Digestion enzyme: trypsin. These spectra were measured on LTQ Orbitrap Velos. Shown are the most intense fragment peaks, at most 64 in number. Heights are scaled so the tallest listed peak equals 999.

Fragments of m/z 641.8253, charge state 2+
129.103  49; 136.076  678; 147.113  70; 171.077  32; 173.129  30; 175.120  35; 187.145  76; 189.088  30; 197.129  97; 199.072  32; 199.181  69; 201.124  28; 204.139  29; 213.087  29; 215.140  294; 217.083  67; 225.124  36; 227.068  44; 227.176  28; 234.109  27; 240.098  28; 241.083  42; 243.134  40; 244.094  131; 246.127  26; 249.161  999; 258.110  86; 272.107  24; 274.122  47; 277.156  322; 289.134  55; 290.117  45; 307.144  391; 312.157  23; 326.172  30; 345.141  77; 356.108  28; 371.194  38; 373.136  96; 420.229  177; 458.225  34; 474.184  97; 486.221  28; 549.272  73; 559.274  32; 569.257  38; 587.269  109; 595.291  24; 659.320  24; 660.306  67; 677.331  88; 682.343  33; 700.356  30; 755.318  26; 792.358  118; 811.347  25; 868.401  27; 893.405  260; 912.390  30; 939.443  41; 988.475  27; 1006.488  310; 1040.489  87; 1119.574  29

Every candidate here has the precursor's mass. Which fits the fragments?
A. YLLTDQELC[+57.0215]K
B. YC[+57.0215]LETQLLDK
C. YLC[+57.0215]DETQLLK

Candidate A: YLLTDQELC[+57.0215]K. Count the b and y ions that match: 10 for A, 2 for B and 4 for C.

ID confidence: almost certain, 99%
Peak identities: 249.161 a2; 136.076 Imm-Y; 307.144 y2; 277.156 b2; 1006.488 y8; 215.140 int. LT; 893.405 y7; 420.229 y3; 244.094 int. DQ; 792.358 y6; 197.129 int. LT-H2O; 474.184 int. TDQE; 373.136 int. DQE; 677.331 y5; 258.110 int. QE; 345.141 int. TDQ; 187.145 int. LT-CO; 549.272 y4; 147.113 y1; 199.181 int. LL-CO; 217.083 int. TD; 660.306 y5-NH3; 289.134 y2-H2O; 129.103 y1-H2O; 274.122 int. LC[+57.0215]; 290.117 y2-NH3; 243.134 int. EL; 371.194 int. QEL; 225.124 int. EL-H2O; 458.225 int. LTDQ; 199.072 int. TD-H2O; 189.088 int. TD-CO; 1119.574 y9; 486.221 int. DQEL; 227.176 int. LL; 240.098 int. QE-H2O; 988.475 y8-H2O; 246.127 int. LC[+57.0215]-CO; 659.320 y5-H2O